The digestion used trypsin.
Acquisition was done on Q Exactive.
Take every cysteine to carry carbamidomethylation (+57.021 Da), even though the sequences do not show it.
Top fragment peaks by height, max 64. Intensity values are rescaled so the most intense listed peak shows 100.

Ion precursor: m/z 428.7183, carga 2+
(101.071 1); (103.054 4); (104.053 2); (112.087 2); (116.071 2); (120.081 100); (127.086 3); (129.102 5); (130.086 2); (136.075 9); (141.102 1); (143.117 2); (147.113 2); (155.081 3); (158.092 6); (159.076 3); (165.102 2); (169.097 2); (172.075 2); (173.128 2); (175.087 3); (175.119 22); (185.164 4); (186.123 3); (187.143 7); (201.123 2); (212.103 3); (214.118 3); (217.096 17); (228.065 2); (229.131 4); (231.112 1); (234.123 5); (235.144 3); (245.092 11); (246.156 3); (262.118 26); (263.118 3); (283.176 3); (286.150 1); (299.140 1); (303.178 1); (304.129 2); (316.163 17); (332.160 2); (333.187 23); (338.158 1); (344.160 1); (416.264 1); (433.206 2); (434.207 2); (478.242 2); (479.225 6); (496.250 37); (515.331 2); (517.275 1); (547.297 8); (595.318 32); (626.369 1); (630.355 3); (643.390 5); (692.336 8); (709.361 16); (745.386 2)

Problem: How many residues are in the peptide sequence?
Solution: 7 residues in total.

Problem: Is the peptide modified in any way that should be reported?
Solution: No.

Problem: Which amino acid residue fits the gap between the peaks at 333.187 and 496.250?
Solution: The residue matching the gap of 163.063 is tyrosine (Y), residue mass 163.063.

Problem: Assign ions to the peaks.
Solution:
175.12 → y1
246.16 → y2
333.19 → y3
496.25 → y4
595.32 → y5
709.36 → y6
262.12 → b2
158.09 → y1-NH3
229.13 → y2-NH3
316.16 → y3-NH3
478.24 → y4-H2O
479.23 → y4-NH3
692.34 → y6-NH3
245.09 → b2-NH3
344.16 → b3-NH3
234.12 → a2
159.08 → internal-SA
186.12 → internal-NV-CO
214.12 → internal-NV
112.09 → immonium R-NH3
120.08 → immonium F
136.08 → immonium Y

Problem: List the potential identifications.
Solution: FNVYSAR
P(correct): 99%